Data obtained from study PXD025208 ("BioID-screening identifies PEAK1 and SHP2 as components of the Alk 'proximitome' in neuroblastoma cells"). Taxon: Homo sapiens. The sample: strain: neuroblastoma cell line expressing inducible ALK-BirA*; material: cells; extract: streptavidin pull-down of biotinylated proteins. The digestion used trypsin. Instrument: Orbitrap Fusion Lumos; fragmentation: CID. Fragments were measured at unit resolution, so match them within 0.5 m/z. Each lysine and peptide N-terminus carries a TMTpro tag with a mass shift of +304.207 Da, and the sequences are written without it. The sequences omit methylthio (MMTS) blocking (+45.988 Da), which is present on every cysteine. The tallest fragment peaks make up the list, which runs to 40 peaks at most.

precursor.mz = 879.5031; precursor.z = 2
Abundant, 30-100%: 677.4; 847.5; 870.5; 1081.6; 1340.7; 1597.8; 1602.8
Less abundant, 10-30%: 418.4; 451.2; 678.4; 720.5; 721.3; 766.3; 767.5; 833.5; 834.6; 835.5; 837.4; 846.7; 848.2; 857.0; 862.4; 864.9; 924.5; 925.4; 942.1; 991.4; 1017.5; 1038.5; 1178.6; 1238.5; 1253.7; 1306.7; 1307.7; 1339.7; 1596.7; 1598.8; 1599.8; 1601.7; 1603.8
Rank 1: LSSQISAGEEK isolated at M+1, probability 90%
PTMs: only the fixed ones; Elemental formula: C63[13C]14H131N15[15N]4O26; Calculated mass: 1755.9864 Da; Measured neutral mass: 1756.992 Da (M+1 peak)
Fragment matches: 418.4 b1 | 451.2 y1 | 720.5 b4 | 766.3 y4 | 833.5 b5 | 837.4 y5 | 924.5 y6 | 991.4 b7 | 1306.7 b10 | 1339.7 y10